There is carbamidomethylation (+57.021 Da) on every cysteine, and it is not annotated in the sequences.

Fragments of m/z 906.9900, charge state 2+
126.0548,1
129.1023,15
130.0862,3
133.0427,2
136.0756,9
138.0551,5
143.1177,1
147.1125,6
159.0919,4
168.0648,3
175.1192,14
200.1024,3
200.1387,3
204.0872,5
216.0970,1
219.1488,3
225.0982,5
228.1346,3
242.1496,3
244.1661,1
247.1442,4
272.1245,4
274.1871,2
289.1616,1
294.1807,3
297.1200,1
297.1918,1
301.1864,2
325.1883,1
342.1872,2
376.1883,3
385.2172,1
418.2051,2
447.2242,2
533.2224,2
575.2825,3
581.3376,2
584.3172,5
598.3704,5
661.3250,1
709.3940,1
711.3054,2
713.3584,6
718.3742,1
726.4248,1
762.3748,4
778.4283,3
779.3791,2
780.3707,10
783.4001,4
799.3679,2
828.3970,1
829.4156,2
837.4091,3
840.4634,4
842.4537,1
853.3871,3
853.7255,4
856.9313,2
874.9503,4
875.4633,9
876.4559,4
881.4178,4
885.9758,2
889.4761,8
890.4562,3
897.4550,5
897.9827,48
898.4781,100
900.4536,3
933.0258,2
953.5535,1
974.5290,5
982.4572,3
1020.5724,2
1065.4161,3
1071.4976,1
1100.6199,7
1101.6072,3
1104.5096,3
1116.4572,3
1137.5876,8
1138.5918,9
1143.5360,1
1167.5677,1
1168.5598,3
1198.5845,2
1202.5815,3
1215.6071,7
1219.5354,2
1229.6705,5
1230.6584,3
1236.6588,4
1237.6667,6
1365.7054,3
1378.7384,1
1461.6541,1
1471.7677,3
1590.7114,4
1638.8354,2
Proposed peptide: QGRLEEFLNQPVQVR (confidence 99%)
PTMs: none
Theoretical neutral mass: 1811.9642 Da
Precursor error: +0.7 ppm
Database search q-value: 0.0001
Order taken from the database: Q1-R3, L4-E5, P11-Q13
Identified fragments:
175.1192 y1
200.1387 internal-LN-CO
228.1346 internal-LN
274.1871 y2
325.1883 internal-QPV
342.1872 b3
385.2172 y3-NH3
581.3376 y5-NH3
584.3172 b5
598.3704 y5
709.3940 y6-NH3
713.3584 b6
726.4248 y6
840.4634 y7
897.9827 precursor-H2O++
898.4781 precursor-NH3++
953.5535 y8
1100.6199 y9
1198.5845 b10-NH3
1215.6071 b10
1229.6705 y10
1471.7677 y12
1638.8354 b14

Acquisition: The sample was digested using trypsin.